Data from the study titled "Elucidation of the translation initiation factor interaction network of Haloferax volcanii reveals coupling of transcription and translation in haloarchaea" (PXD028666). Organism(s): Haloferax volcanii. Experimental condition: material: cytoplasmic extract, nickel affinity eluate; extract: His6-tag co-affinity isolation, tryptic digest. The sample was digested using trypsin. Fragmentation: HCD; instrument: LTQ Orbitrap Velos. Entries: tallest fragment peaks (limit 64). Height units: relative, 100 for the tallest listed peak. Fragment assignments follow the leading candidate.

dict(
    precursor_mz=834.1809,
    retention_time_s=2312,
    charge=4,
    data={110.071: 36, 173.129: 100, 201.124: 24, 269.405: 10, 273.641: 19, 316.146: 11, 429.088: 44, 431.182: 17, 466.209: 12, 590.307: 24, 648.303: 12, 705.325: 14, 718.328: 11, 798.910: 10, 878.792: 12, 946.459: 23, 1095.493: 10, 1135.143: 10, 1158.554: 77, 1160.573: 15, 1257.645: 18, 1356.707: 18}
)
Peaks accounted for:
590.307 y5
705.325 y6 +D
946.459 y8 +QL
1158.554 y10 +PD
648.303 y11^2 +H
201.124 b2 +SI
316.146 b3 +D
431.182 b4 +D
1257.645 b11
1356.707 b12 +V
173.129 a2
110.071 immonium H
Proposed peptides:
- SIDDISLIRDEVILIGATNHPDQLDSAAWR (prob. 90%)
Formula: C145H233N41O49; Mass error: -1.7 ppm; Share of listed intensity explained: 71%; Bond coverage: 10 of 29; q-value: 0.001